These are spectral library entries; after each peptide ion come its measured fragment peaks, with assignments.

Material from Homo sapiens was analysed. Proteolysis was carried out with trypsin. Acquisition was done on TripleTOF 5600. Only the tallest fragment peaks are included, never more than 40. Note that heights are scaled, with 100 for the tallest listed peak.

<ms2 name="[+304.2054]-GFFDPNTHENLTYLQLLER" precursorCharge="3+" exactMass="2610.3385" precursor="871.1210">
<mzs>110.073 143.106 145.107 147.111 175.120 201.184 203.183 212.104 219.197 239.116 242.153 267.113 304.158 313.151 362.234 405.210 450.209 481.307 509.303 530.325 579.250 656.378 658.387 770.396 771.401 934.545 982.510 1035.584 1065.532 1083.524 1148.658 1148.723 1262.727 1391.767 1392.738 1393.770 1463.681 1529.834 1840.961 2611.342</mzs>
<intensities>29 5 5 4 18 9 5 8 9 8 4 6 4 6 15 6 4 8 15 5 6 8 6 5 100 9 7 16 4 10 6 4 26 16 9 4 7 5 11 4</intensities>
<label>"H immonium" "" "" "" "y(1)" "" "" "int PN" "" "int TH" "" "" "y(2)" "int PNT" "b(1)" "" "int PNTH" "a(2)" "b(2)" "y(4)" "int PNTHE" "b(3)" "y(5)" "" "b(4)" "y(7)" "b(6)" "y(8)" "b(7)-H2O" "b(7)" "y(9)" "" "y(10)" "y(11)" "" "" "b(10)" "" "y(15)" "p"</label>
</ms2>
Chance of being right: 99%

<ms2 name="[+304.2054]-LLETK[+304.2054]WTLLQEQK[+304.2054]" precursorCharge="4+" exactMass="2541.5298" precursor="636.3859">
<mzs>141.094 143.104 145.106 147.110 149.117 159.096 161.113 201.183 203.184 205.191 212.107 219.193 221.192 223.201 240.100 305.212 344.169 356.145 376.243 390.307 418.295 440.286 451.315 452.268 495.316 495.791 496.274 523.316 531.381 552.367 562.353 579.368 660.419 665.447 673.364 708.413 764.517 778.489 1346.750 1434.891</mzs>
<intensities>14 33 22 18 8 8 10 70 16 20 9 47 14 9 9 26 10 14 15 8 39 12 100 11 8 26 8 33 16 57 23 10 23 28 15 24 8 18 10 14</intensities>
<label>"" "" "" "" "" "" "" "" "" "" "" "" "" "" "" "whole tag" "" "" "" "" "b(1)" "" "y(1)" "" "" "" "" "y(6)-NH3 2+" "b(2)" "" "y(2)-NH3" "y(2)" "b(3)" "" "" "y(3)" "" "" "" ""</label>
</ms2>
Chance of being right: 99%

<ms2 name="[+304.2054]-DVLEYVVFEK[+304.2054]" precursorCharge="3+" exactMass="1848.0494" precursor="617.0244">
<mzs>136.078 141.100 143.104 145.107 147.112 159.098 183.126 201.185 203.185 205.195 219.154 219.195 221.198 223.206 249.125 305.211 341.146 344.164 374.237 392.248 419.252 420.241 451.316 491.300 519.313 552.363 562.349 580.362 632.387 665.453 727.426 732.381 761.439 800.441 826.493 845.430 845.485 924.490 925.522 1023.552</mzs>
<intensities>85 13 18 24 18 10 10 61 14 10 15 39 10 8 11 14 14 8 15 23 9 58 100 8 32 25 10 28 30 11 35 45 94 8 26 9 24 40 25 21</intensities>
<label>"Y immonium" "" "" "" "" "" "" "" "" "" "" "" "" "" "" "whole tag" "" "" "" "a(1)" "" "b(1)" "y(1)" "" "b(2)" "" "y(2)-H2O" "y(2)" "b(3)" "" "y(3)" "" "b(4)" "" "y(4)" "" "" "b(5)" "" "b(6)"</label>
</ms2>
Chance of being right: 99%